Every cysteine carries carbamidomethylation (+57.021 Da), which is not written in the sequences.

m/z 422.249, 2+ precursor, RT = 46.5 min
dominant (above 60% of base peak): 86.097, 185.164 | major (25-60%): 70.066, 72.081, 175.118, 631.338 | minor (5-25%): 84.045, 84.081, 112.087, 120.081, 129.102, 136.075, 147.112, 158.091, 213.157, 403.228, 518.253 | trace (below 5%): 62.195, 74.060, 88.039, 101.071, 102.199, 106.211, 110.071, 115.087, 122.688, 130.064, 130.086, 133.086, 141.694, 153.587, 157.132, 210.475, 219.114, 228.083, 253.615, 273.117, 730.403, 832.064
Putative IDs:
1. LVLDLDR - 99%
Mods: none
Molecular formula: C37H66N10O12
Calculated monoisotopic mass: 842.4862 Da
Share of listed intensity explained: 67%
Bond coverage: 5 of 6
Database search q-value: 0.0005
From protein: N-acetylmuramoyl-L-alanine amidase (NITMOv2_3464, A0A0K2GFY4)
Organism: Nitrospira moscoviensis
Measured neutral mass: 842.483 Da
Residues whose order the peaks leave open: L5-D6
Fragment assignments: imm L/I at 86.10, a2 at 185.16, imm V at 72.08, y1 at 175.12, y5 at 631.34, y3 at 403.23, b2 at 213.16, y4 at 518.25, y1-NH3 at 158.09, imm R-NH3 at 112.09, y2-NH3 at 273.12, y6 at 730.40, imm D at 88.04

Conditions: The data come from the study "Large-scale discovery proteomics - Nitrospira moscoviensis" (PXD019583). Organism: Nitrospira moscoviensis. Experimental condition: run type: fraction series; strain: M-1; genome: NZ_CP011801.1; material: cells; medium: NOB mineral salts medium with nitrite; setting: membrane bioreactor, steady state; extract: soluble protein fraction, high pH reversed-phase fractionated; fraction: high pH fraction 3. Digestion was done with trypsin. The measurements were made on Q Exactive.